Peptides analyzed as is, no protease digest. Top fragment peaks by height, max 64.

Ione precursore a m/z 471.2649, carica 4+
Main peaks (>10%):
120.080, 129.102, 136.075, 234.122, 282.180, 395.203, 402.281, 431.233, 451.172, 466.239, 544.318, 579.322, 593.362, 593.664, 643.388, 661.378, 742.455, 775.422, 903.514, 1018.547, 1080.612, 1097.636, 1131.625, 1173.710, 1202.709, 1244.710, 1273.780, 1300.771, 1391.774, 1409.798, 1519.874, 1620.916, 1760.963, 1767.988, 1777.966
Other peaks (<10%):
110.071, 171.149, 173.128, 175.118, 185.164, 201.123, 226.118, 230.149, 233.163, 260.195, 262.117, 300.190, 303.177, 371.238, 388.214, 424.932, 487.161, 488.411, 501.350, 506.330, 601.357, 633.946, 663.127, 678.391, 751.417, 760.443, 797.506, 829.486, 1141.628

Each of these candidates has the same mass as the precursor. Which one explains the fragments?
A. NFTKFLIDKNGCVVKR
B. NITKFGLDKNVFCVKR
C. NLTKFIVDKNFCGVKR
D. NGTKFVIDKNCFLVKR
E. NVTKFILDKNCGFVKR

A fits best.

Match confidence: 99%
Interpreted peaks:
Imm-F 120.080
y1 175.118
a2 234.122
b2 262.117
y7++ 388.214
y3 402.281
y4 501.350
y6 661.378
b6 751.417
y13++ 760.443
y7 775.422
y8 903.514
y9 1018.547
y10 1131.625
y11 1244.710
y12 1391.774
y13 1519.874
y14 1620.916
y15 1767.988